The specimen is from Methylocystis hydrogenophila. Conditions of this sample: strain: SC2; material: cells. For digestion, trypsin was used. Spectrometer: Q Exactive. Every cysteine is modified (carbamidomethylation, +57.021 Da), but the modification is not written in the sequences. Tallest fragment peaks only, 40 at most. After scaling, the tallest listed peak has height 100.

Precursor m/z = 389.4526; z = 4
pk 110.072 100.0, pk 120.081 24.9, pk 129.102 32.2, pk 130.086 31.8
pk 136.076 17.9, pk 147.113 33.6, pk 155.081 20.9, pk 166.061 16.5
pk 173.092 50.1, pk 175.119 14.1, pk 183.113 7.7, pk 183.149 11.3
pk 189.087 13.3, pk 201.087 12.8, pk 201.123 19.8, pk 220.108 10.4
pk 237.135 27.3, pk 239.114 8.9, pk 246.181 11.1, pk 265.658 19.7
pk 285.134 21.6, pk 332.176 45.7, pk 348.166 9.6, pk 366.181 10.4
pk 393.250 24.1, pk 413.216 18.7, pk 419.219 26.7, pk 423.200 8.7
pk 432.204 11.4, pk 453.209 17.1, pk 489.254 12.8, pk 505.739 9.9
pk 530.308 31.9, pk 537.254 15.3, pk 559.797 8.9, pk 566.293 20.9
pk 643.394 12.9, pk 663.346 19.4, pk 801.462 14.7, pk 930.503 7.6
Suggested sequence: AEVHTSEGTLHFVK
Posterior probability: 99%
Chemical formula: C69H107N19O22; Cleavages seen: 10 of 13; Observed mass: 1553.781 Da; Residues the ladder does not order: A1-E2, T5-S6, G8-T9
Fragment ions: y1+ = 147.113, y2+ = 246.181, y3+ = 393.250, y4+ = 530.308, y4++ = 265.658, y5+ = 643.394, y7+ = 801.462, y8+ = 930.503, y10++ = 559.797, y11+++ = 419.219, b2+ = 201.087, y1-H2O+ = 129.102, y1-NH3+ = 130.086, a2+ = 173.092, internal TS = 189.087, internal VH = 237.135, internal HT = 239.114, internal HF = 285.134, H immonium = 110.072, F immonium = 120.081